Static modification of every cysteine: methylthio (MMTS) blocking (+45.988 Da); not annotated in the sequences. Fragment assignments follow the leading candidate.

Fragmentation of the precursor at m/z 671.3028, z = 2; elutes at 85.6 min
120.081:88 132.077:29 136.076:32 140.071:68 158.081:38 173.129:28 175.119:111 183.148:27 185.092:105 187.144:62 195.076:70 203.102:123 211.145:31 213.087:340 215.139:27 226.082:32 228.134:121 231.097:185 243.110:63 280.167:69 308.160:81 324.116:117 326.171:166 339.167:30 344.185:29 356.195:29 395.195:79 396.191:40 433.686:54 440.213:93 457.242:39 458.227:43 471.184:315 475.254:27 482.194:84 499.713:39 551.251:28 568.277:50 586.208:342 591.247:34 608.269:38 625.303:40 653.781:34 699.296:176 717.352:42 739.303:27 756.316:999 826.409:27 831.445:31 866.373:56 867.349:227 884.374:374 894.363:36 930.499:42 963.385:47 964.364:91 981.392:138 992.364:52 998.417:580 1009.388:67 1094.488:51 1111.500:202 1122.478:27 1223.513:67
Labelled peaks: 175.119: y1, 324.116: y2, 471.184: y3, 586.208: y4, 699.296: y5, 756.316: y6, 884.374: y7, 998.417: y8, 499.713: y8^2, 1111.500: y9, 231.097: b2, 344.185: b3, 458.227: b4, 867.349: y7-17, 433.686: y7-18^2, 981.392: y8-17, 213.087: b2-18, 326.171: b3-18, 440.213: b4-18, 568.277: b5-18, 203.102: a2, 187.144: internal TL-28, 215.139: internal TL, 228.134: internal LN, 243.110: internal NQ, 356.195: internal LNQ, 457.242: internal TLNQ, 120.081: F immonium
Sequence: ETLNQGLDFCR (0.99)
Formula: C55H88N16O19S2 | Calculated mass: 1340.5853 Da | Explained intensity: 75% | Cleavages seen: 9 of 10 | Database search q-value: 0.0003 | Protein match: Lanosterol synthase (Lss, P48450) | Taxon: Rattus norvegicus | Observed mass: 1340.591 Da

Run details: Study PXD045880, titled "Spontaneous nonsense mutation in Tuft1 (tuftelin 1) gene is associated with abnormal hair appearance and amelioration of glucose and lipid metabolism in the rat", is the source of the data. Source organism: Rattus norvegicus. Cleaved with trypsin. How were the spectra acquired? On Orbitrap Exploris 480, using HCD.